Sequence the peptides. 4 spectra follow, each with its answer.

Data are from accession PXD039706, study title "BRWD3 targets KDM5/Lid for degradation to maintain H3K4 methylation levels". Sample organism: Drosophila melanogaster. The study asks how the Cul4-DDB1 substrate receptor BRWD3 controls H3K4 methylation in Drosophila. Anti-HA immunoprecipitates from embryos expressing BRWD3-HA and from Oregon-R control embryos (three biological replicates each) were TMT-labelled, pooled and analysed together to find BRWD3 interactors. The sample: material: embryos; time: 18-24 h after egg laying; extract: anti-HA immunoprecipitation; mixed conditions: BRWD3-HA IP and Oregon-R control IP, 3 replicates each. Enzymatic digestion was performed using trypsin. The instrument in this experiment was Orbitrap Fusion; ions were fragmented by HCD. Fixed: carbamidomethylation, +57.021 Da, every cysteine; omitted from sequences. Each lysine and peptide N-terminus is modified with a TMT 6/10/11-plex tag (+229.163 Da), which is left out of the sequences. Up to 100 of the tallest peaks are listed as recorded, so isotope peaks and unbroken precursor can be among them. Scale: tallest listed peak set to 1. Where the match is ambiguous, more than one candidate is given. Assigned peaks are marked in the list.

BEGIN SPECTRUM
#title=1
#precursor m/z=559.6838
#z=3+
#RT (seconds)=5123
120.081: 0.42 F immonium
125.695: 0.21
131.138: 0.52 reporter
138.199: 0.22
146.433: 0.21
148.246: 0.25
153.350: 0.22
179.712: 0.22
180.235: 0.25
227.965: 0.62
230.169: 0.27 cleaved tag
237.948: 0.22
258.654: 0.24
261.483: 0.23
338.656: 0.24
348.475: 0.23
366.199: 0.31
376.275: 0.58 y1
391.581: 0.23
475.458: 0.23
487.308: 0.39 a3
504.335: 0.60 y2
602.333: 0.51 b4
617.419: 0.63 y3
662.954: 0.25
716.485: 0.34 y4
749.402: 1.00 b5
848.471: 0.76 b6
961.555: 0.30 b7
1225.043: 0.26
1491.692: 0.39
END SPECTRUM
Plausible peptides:
  DVASFVLVIQK - 99%
Formula: C73[13C]8H135N15[15N]2O20
Monoisotopic mass: 1676.0278 Da
Mass error: +1.0 ppm
Measured neutral mass: 1676.030 Da

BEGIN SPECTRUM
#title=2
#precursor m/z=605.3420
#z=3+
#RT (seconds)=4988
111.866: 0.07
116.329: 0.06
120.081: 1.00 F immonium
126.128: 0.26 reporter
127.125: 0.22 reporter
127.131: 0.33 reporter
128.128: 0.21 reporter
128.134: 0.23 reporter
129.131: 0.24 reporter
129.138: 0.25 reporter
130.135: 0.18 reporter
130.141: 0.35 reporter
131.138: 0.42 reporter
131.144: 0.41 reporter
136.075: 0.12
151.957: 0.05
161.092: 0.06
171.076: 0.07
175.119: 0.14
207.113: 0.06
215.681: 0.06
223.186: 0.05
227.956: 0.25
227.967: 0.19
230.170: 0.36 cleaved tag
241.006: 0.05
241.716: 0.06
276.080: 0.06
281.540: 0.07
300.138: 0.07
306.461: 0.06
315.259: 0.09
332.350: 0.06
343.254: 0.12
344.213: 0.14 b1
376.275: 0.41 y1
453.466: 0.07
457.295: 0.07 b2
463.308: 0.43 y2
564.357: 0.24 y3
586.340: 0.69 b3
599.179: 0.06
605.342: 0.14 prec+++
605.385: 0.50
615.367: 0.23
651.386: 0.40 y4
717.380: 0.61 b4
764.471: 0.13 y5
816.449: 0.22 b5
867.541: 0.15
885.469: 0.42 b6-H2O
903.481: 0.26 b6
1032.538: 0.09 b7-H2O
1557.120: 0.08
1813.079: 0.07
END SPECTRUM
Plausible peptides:
  NLEMVSFLSTSK - 99%
Formula: C75[13C]8H138N16[15N]2O24S
Monoisotopic mass: 1813.0061 Da
Mass error: -1.1 ppm
Measured neutral mass: 1813.004 Da

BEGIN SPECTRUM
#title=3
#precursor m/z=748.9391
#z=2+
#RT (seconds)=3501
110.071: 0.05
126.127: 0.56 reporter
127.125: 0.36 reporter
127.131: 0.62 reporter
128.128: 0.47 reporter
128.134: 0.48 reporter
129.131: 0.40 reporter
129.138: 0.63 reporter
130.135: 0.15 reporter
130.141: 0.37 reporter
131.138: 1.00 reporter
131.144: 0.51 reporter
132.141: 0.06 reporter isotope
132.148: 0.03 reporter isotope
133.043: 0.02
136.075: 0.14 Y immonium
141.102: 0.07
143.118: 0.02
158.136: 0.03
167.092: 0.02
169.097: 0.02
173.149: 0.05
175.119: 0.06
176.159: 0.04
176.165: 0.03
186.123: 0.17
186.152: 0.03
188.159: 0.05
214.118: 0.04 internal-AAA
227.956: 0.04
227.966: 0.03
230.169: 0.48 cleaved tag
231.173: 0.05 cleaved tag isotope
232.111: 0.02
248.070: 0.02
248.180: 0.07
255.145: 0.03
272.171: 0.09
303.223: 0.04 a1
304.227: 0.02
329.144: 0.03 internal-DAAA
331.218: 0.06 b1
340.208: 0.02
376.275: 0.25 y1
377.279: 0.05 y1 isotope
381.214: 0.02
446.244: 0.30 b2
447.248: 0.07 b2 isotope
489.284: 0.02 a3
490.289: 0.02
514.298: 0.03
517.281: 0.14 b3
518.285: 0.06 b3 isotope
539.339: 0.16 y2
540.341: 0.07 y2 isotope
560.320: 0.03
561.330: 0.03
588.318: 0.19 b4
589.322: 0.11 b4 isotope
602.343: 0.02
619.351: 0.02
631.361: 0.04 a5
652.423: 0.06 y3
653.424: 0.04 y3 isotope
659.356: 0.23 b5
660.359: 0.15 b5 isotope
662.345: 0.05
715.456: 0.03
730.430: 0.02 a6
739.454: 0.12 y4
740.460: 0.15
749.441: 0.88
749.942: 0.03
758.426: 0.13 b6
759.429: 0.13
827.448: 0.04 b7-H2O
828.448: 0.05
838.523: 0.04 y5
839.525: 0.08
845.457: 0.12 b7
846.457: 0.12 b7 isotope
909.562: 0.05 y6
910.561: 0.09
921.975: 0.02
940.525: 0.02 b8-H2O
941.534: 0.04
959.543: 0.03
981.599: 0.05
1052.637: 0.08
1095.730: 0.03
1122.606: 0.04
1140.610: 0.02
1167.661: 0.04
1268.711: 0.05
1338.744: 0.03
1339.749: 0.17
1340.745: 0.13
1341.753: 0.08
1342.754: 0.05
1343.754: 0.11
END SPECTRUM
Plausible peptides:
  TDAAAVSLYK - 99%
Formula: C62[13C]8H115N13[15N]2O20
Monoisotopic mass: 1495.8652 Da
Mass error: -1.0 ppm
Measured neutral mass: 1495.864 Da

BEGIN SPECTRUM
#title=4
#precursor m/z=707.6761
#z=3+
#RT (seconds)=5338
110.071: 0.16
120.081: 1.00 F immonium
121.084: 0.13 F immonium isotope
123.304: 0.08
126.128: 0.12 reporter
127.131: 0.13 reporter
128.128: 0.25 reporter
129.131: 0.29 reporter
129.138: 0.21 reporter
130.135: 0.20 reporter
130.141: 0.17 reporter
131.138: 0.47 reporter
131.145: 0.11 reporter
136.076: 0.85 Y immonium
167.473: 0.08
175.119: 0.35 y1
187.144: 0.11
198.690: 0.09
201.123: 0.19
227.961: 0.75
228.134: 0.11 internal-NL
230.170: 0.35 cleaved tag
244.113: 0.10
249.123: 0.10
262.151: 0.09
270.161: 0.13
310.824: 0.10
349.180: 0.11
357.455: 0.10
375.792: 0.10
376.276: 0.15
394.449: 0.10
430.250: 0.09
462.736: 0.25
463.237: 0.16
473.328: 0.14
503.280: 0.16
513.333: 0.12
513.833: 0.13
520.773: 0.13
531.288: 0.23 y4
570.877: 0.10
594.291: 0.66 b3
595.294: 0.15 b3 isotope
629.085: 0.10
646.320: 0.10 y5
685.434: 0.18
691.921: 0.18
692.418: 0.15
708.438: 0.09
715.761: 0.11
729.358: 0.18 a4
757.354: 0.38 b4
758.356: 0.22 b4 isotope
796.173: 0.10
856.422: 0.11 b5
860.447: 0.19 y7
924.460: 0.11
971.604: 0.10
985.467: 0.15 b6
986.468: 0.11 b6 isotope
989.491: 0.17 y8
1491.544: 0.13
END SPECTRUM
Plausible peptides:
  GFCYVEFETLDNLER - 99%
Formula: C92[13C]4H142N21[15N]O30S
Monoisotopic mass: 2120.0087 Da
Mass error: -1.1 ppm
Measured neutral mass: 2120.006 Da